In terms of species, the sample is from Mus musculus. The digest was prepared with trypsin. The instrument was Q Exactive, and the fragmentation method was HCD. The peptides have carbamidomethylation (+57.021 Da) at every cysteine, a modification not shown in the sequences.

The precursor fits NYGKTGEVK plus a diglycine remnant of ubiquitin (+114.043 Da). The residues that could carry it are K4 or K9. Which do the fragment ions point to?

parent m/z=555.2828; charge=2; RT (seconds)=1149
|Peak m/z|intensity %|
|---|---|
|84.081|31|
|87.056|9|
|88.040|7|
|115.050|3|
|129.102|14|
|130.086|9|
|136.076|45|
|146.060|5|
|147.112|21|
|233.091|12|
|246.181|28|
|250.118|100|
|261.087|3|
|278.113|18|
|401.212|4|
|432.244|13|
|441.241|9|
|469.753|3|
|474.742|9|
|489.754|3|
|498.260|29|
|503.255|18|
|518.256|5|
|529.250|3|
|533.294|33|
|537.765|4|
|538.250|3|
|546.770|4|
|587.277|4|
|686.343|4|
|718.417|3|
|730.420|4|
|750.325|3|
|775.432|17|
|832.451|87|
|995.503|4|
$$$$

The location is K4: NYGK(gg)TGEVK. Supporting ion data: y1 at 147.112, y2 at 246.181 and y5 at 533.294. Fit: K4, not K9.

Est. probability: 0.99
Annotated peaks:
84.08  Imm-K-NH3
87.06  a1
129.10  y1-H2O
130.09  y1-NH3
136.08  Imm-Y
147.11  y1
246.18  y2
250.12  a2
261.09  b2-NH3
278.11  b2
401.21  internal GK(gg)T
432.24  y4
498.26  y8²⁺
533.29  y5
546.77  precursor-NH3²⁺
775.43  y6
832.45  y7